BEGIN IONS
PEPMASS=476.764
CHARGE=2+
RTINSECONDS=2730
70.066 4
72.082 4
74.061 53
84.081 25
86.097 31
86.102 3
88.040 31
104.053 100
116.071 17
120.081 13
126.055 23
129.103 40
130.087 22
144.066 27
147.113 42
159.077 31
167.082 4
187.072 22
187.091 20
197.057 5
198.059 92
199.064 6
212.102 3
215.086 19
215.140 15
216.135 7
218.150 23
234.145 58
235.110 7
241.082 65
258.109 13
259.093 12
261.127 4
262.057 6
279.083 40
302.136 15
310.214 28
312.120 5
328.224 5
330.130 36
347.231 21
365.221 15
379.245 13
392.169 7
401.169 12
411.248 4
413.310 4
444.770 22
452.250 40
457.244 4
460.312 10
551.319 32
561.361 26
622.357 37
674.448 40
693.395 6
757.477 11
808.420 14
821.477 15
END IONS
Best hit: MM[+15.9949]LTLISK - 0.98
Chemical formula: C41H77N9O12S2
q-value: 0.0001
From protein: Sperm-associated antigen 1 (SPAG1, Q07617)
Location: 884-891
Measured neutral mass: 951.513 Da
Fragment assignments:
mz,ion
74.061,immonium T
84.081,immonium K-NH3
86.097,immonium L/I
104.053,immonium M
129.103,y(1)-H2O
130.087,y(1)-NH3
147.113,y(1)
215.086,b(2)-CH4SO
216.135,y(2)-H2O
234.145,y(2)
279.083,b(2)
310.214,internal LTL-H2O
328.224,internal LTL
347.231,y(3)
379.245,y(7)-CH4SO(2+)
392.169,b(3)
411.248,y(7)(2+)
444.770,precursor-CH4SO(2+)
460.312,y(4)
561.361,y(5)
674.448,y(6)
821.477,y(7)

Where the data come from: Taxonomy: Homo sapiens. The protease used was trypsin. Acquisition: HCD on Q Exactive HF.